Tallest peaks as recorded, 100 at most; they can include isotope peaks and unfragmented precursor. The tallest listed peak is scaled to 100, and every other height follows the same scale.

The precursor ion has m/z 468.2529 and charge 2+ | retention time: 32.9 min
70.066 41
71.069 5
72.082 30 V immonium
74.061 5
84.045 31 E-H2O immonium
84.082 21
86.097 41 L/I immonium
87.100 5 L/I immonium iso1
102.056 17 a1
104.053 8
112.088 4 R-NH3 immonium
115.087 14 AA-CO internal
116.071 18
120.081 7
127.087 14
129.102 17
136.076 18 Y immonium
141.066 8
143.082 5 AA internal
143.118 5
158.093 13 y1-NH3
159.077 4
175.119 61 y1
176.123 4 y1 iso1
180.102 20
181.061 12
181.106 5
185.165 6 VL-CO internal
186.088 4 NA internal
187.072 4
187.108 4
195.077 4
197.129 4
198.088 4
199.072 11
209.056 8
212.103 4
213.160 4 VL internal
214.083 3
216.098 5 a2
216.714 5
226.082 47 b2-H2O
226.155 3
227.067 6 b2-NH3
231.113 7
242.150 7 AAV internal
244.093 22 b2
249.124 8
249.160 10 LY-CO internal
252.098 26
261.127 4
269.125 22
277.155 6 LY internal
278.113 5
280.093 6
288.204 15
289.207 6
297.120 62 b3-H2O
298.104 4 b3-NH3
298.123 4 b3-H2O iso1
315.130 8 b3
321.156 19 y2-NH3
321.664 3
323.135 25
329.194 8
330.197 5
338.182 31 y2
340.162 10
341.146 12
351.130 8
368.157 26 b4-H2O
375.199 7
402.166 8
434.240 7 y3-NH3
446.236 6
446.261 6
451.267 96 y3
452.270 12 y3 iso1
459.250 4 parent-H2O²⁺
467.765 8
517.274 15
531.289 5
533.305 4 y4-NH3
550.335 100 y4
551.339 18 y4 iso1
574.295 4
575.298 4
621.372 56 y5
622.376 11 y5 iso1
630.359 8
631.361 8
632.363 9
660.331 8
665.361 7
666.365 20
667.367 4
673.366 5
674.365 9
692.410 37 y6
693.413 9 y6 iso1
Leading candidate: ENAAVLYR, probability 0.99
Mods: none
Formula: C41H66N12O13
Error: +4.3 ppm
Share of listed intensity explained: 61%
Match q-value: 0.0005
Protein: Transcription initiation factor IIB (tfb, Q6M176)
Organism: Methanococcus maripaludis
Measured neutral mass: 934.491 Da

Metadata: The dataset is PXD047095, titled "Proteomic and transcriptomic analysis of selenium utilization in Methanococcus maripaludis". Biological source: Methanococcus maripaludis. Sample conditions: strain: JJ (DSM 2067); genome: CP026606; material: cells; medium: McSe medium. Digested with trypsin. Fragmentation was carried out by HCD, with Q Exactive as the instrument.